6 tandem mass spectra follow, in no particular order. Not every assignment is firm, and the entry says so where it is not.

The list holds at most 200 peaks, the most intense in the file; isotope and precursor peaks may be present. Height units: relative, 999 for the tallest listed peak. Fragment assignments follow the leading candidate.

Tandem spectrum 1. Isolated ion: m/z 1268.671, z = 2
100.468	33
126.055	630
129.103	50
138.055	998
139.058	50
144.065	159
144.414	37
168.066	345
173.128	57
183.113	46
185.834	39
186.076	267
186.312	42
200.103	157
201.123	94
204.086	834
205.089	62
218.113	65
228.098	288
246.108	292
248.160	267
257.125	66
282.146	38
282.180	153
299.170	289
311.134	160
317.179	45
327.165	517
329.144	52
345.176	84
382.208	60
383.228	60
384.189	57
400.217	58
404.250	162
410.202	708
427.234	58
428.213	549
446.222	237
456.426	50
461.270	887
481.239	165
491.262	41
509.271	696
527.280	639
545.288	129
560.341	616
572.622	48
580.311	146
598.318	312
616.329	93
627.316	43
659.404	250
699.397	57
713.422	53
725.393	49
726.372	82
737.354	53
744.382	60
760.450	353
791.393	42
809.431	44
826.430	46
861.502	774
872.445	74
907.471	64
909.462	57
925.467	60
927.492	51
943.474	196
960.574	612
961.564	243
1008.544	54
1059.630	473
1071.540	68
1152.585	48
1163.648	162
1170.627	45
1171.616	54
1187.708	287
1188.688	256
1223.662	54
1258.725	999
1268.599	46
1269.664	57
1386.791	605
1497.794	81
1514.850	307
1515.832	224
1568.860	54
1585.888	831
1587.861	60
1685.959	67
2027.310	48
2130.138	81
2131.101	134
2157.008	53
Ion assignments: nothing assigned
Candidate: no confident match

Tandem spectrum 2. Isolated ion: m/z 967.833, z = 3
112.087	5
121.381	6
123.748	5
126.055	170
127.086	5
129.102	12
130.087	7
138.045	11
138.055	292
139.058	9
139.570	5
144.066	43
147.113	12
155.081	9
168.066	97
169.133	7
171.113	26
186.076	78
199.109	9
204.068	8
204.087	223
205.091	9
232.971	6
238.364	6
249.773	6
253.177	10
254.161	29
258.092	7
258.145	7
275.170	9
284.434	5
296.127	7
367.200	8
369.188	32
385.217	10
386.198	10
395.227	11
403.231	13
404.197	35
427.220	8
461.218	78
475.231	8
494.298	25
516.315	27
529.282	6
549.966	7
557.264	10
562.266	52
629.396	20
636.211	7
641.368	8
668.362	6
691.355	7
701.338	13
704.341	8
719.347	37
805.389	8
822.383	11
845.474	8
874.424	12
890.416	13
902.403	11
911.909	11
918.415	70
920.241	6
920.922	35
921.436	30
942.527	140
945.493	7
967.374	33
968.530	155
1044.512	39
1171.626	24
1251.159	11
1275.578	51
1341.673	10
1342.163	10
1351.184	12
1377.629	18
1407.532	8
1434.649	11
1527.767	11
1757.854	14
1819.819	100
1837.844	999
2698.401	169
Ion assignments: nothing assigned
Candidate: unidentified

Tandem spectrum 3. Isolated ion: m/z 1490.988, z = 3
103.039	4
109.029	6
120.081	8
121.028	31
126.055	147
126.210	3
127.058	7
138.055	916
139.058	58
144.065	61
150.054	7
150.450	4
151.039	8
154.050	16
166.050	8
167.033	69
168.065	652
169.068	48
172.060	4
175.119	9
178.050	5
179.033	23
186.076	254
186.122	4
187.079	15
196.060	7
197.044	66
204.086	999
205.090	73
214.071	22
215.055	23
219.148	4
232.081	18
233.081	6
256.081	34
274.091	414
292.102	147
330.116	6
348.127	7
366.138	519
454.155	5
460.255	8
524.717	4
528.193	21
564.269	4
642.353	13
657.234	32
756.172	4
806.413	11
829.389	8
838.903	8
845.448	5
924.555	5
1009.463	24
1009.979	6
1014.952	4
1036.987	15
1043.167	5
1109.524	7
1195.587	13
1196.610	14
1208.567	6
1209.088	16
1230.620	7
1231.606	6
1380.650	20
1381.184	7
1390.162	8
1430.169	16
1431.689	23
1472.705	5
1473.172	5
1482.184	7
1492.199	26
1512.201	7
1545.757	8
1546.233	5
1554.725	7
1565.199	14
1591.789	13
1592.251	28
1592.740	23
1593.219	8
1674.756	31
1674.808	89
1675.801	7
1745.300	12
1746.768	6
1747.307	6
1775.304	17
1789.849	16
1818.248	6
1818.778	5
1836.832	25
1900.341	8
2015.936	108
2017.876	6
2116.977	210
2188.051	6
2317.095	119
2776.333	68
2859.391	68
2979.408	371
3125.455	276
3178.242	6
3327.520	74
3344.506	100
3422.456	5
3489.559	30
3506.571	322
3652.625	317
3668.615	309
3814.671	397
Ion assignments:
y7: 806.413
y14: 1674.808
y15 +D: 1789.849
y17 +PE: 2015.936
y18 +T: 2116.977
y20 +TV: 2317.095
b6-18: 642.353
oxonium HexNAc fragment: 138.055
oxonium HexNAc fragment: 144.065
oxonium HexNAc-2H2O: 168.065
oxonium HexNAc-H2O: 186.076
oxonium HexNAc: 204.086
oxonium NeuAc-H2O: 274.091
oxonium NeuAc: 292.102
oxonium HexHexNAc: 366.138
oxonium Hex2HexNAc: 528.193
oxonium HexHexNAcNeuAc: 657.234
Y0: 2776.333
Y1: 2979.408
Y1+Fuc: 3125.455
Y4: 3506.571
Y5: 3668.615
oxonium HexNAc fragment M+1: 139.058
oxonium HexNAc-2H2O M+1: 169.068
oxonium HexNAc-H2O M+1: 187.079
oxonium HexNAc M+1: 205.090
y14 M+1: 1675.801
Candidate: FVNVTVTPEDQC[Carbamidomethyl]RPNNVC[Carbamidomethyl]TGVLTR plus an N-glycan of composition HexNAc3Hex4Fuc1NeuAc1 (+1694.603 Da), site not determined [90%]

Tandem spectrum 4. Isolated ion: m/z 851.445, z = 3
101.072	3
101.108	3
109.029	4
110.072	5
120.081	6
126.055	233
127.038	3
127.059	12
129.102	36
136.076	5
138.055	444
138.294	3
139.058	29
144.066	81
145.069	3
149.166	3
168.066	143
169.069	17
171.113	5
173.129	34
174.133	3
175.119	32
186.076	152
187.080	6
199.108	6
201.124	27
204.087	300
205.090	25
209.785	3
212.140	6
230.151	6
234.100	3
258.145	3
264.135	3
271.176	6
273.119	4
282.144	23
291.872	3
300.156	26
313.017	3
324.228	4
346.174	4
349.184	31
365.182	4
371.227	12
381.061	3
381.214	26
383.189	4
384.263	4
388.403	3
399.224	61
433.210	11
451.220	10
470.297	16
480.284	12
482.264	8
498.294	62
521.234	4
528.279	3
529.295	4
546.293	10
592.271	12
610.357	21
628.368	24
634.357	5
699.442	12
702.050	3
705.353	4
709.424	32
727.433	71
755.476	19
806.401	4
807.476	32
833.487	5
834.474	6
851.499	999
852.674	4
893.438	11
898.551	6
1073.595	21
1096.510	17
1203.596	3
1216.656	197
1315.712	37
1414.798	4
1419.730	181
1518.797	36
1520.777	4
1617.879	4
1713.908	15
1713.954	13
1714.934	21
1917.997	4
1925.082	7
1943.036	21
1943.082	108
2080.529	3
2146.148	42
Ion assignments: nothing assigned
Candidate: no peptide assigned

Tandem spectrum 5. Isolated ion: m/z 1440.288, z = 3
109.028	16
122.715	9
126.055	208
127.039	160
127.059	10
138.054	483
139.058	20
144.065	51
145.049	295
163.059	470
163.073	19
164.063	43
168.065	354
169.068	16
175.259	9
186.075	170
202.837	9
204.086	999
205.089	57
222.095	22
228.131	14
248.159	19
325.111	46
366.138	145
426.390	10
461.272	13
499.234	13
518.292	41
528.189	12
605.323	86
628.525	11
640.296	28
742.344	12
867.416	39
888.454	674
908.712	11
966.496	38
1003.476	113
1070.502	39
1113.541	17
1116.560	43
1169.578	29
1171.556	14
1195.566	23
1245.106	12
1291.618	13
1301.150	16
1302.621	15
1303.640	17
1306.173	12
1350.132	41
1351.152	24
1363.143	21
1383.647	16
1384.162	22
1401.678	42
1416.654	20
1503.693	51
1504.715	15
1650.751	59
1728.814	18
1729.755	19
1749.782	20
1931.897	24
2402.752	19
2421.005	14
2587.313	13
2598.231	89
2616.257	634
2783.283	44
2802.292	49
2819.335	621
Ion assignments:
y2 +TK: 248.159
y5 +GGV: 461.272
y6 +G: 518.292
y7 +S: 605.323
y9 +PW: 888.454
y10 +D: 1003.476
y11 +L: 1116.560
y13 +GE: 1302.621
y14 +N: 1416.654
y15 +S: 1503.693
y16 +F: 1650.751
b2 +NI: 228.131
b6: 640.296
b8 +NI: 867.416
b9 +V: 966.496
b16: 1728.814
b14-17^2: 742.344
oxonium HexNAc fragment: 138.054
oxonium HexNAc fragment: 144.065
oxonium HexNAc-2H2O: 168.065
oxonium HexNAc-H2O: 186.075
oxonium HexNAc: 204.086
oxonium HexHexNAc: 366.138
oxonium Hex2HexNAc: 528.189
Y0: 2616.257
Y1: 2819.335
oxonium HexNAc fragment M+1: 139.058
oxonium HexNAc-2H2O M+1: 169.068
oxonium HexNAc M+1: 205.089
Candidate: N[Glycan:HexNAc2Hex8]ISSHTNIVFSNGELDPWSGGGVTK [90%]

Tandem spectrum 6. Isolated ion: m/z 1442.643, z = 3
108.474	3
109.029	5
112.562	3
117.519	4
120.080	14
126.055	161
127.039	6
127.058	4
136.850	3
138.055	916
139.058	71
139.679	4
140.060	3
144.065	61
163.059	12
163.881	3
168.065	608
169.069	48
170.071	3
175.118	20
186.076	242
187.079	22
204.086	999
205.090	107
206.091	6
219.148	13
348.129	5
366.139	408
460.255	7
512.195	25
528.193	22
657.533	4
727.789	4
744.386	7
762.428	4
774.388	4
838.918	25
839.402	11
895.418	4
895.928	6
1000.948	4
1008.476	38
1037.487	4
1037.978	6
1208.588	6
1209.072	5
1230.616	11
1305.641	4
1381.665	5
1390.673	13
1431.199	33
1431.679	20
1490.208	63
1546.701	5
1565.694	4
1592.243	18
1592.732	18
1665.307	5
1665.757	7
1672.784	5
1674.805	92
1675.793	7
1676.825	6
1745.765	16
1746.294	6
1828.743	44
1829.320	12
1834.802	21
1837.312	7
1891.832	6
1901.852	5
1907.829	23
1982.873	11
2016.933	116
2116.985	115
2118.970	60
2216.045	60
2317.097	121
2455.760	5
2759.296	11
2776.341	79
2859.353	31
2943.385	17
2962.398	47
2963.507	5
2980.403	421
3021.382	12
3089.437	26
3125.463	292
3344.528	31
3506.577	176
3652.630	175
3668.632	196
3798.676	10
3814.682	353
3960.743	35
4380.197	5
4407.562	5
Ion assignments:
y1 +R: 175.118
y14: 1674.805
y17^2 +PED: 1008.476
y18 +T: 2116.985
y19 +V: 2216.045
y20 +T: 2317.097
b11: 1230.616
a2: 219.148
oxonium HexNAc fragment: 138.055
oxonium HexNAc fragment: 144.065
oxonium HexNAc-2H2O: 168.065
oxonium HexNAc-H2O: 186.076
oxonium HexNAc: 204.086
oxonium HexHexNAc: 366.139
oxonium HexHexNAcFuc: 512.195
oxonium Hex2HexNAc: 528.193
Y1^2: 1490.208
Y0: 2776.341
Y1+Fuc: 3125.463
Y3: 3344.528
Y4: 3506.577
Y5: 3668.632
F immonium: 120.080
oxonium HexNAc fragment M+1: 139.058
oxonium HexNAc fragment M+2: 140.060
oxonium HexNAc-2H2O M+1: 169.069
oxonium HexNAc-2H2O M+2: 170.071
oxonium HexNAc-H2O M+1: 187.079
oxonium HexNAc M+1: 205.090
oxonium HexNAc M+2: 206.091
Candidate: FVNVTVTPEDQC[Carbamidomethyl]RPNNVC[Carbamidomethyl]TGVLTR, glycosylated (about 1550 Da of glycan, composition uncertain) [90%]

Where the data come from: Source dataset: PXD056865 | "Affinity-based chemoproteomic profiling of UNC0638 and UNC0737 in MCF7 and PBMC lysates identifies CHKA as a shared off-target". The sample was prepared from Homo sapiens. Peptides were generated by digestion with trypsin. MS/MS acquired on Q Exactive. Fragment peaks have been charge-reduced to 1+ wherever their charge could be determined.